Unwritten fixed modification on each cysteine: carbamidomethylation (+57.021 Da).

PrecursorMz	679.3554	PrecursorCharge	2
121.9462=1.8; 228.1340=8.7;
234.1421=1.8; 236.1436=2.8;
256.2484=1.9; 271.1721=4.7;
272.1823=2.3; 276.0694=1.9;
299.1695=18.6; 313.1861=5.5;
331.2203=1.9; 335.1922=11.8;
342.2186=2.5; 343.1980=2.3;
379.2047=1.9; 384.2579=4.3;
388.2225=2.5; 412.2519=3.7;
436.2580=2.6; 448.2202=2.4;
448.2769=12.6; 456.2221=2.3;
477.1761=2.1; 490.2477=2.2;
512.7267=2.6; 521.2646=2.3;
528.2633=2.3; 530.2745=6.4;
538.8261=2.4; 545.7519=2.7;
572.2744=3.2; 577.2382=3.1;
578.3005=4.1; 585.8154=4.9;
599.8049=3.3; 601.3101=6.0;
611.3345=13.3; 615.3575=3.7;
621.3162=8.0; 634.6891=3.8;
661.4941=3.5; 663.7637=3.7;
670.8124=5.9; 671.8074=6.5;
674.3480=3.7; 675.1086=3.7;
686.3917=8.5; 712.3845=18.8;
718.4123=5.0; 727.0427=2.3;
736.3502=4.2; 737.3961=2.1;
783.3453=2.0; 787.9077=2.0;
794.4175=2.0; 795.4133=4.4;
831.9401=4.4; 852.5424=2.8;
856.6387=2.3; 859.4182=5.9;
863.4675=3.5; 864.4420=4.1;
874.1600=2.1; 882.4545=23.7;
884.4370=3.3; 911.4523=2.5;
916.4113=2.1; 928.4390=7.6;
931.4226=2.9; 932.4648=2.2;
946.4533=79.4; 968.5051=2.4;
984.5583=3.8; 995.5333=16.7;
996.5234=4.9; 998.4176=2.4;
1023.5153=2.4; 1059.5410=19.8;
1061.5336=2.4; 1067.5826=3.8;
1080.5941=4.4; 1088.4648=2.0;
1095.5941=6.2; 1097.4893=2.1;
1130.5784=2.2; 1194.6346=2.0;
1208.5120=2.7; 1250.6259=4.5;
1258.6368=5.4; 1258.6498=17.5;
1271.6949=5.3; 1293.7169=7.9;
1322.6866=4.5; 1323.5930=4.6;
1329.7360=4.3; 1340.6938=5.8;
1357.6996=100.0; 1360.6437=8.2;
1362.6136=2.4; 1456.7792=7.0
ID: VGAAISM[Oxidation]TYITSK, 0.99
Calculated mass: 1356.6959 Da
Error: +0.3 ppm
Intensity explained: 59%
Bond coverage: 11 of 12
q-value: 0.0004
Organism: Mus musculus
Measured neutral mass: 1356.696 Da
Residues whose order the peaks leave open: S12-K13
Annotated peaks:
precursor	1357.6996
y8	946.4533
y8-CH4SO	882.4545
y9	1059.5410
y6	712.3845
b4	299.1695
y9-CH4SO	995.5333
y5	611.3345
y4	448.2769
y3	335.1922
b3	228.1340
y12-NH3^2	621.3162
y8-H2O	928.4390
y9^2	530.2745
y11^2	601.3101
y7	859.4182
int GAAI	313.1861
y12	1258.6368
a5	384.2579
b5	412.2519
b10	1023.5153
int AAIS	343.1980
y9-H2O^2	521.2646
y10	1130.5784
y12-CH4SO	1194.6346
y2	234.1421

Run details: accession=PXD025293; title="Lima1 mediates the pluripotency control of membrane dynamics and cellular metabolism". The sample originates from Mus musculus. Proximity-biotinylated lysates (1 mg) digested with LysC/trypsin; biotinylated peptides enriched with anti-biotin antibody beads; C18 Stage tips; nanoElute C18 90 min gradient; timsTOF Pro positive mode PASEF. Sample details: treatment: proximity-dependent biotinylation of Lima1 interactors; extract: anti-biotin antibody enrichment of biotinylated peptides. The proteins were cleaved with trypsin. Instrument: timsTOF Pro. The software merged each recognised isotope cluster into one peak at charge 1.